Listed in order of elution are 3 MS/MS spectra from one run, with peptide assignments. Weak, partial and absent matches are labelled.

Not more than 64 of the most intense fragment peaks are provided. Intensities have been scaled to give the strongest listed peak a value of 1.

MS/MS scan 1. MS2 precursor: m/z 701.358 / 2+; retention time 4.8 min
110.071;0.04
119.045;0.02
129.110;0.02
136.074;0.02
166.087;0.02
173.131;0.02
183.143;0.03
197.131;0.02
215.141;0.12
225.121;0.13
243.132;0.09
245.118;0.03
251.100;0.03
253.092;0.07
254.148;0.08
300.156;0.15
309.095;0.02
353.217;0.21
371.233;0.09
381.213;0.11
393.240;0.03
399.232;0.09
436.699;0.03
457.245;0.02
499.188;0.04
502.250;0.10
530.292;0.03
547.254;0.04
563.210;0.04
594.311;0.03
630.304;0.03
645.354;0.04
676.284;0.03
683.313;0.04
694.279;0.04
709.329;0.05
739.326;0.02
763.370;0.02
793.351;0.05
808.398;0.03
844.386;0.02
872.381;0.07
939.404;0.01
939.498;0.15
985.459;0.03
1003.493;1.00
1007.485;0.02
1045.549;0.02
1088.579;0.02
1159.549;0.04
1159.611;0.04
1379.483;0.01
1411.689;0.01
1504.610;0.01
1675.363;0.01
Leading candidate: ELGVPIVM(+15.99)HDYL, 99%
PTMs: oxidation on M8; Calculated monoisotopic mass: 1400.7010 Da
Assignments:
110.071	imm. H
136.074	imm. Y
197.131	internal VP
215.141	a2
225.121	b2-H2O
243.132	b2
253.092	internal HD
254.148	internal GVP
300.156	b3
381.213	b4-H2O
399.232	b4
457.245	internal PIVM(+15.99)
502.250	y8^2
547.254	y4
594.311	internal PIVM(+15.99)H
676.284	y5-H2O
694.279	y5
793.351	y6
939.498	y8-CH4SO
1003.493	y8

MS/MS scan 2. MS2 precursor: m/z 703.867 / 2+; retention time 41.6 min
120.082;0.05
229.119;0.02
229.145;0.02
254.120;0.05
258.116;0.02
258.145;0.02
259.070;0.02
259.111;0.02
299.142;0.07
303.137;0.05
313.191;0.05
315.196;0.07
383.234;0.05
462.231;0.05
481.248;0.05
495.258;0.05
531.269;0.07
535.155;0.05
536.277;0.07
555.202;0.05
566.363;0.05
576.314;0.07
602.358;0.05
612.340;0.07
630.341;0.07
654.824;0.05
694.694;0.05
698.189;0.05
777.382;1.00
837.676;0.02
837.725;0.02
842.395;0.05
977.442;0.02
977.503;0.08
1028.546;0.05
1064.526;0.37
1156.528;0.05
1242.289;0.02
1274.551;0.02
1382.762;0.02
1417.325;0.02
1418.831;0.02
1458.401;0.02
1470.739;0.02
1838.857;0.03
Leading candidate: ATGISTVPGSGFGQK, 80%
Assignments:
120.082	imm. F
258.145	y2-NH3
462.231	y4-NH3
531.269	b6
536.277	y5
630.341	b7
777.382	y8
977.503	y10
1064.526	y11

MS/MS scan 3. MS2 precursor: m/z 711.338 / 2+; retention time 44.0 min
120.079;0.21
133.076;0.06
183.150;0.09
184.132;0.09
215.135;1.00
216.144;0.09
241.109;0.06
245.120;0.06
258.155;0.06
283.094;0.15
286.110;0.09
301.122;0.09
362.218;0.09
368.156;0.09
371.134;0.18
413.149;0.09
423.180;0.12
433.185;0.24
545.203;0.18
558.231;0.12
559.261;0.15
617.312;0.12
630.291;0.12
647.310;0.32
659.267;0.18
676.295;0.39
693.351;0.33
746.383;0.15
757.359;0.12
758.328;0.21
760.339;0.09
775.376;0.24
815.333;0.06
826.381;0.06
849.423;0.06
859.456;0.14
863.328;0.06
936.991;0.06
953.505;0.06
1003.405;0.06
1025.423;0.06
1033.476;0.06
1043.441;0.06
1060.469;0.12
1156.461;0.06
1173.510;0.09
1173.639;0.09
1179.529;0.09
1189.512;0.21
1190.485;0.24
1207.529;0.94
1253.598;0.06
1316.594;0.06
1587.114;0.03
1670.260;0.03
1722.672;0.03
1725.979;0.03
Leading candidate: EGNFDLVGNNFPV, 85%
PTMs: none; Calculated monoisotopic mass: 1420.6623 Da
Assignments:
120.079	imm. F
215.135	y2
545.203	b5-H2O
630.291	y6-NH3
647.310	y6
659.267	b6-NH3
676.295	b6
746.383	y7
757.359	b7-H2O
758.328	b7-NH3
775.376	b7
859.456	y8
1043.441	b10-NH3
1060.469	b10
1189.512	b11-H2O
1207.529	b11

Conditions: Species of origin: Arabidopsis thaliana. The protease here was trypsin. Run on TripleTOF 5600.